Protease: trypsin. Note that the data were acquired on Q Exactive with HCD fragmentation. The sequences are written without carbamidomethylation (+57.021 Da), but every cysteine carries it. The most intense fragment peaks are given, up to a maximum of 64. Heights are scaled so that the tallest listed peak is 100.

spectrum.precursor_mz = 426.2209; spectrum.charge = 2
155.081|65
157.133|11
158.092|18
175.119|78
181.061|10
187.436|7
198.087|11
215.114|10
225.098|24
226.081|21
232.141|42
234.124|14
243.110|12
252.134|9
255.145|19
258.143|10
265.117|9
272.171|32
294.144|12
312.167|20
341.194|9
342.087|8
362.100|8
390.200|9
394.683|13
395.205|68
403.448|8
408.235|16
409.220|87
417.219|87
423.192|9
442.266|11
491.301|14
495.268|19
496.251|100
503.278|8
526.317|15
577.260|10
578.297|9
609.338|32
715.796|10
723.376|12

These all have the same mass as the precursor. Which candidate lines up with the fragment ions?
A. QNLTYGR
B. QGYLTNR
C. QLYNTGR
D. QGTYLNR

(A)
In terms of matched b and y ions, the counts are 7 for A, 2 for B, 3 for C and 2 for D.

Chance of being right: 99%
Ion assignments:
m/z 175.119: y1
m/z 232.141: y2
m/z 395.205: y3
m/z 496.251: y4
m/z 609.338: y5
m/z 723.376: y6
m/z 243.110: b2
m/z 158.092: y1-NH3
m/z 225.098: b2-H2O
m/z 226.081: b2-NH3
m/z 215.114: a2
m/z 417.219: precursor-H2O++
m/z 265.117: internal-TY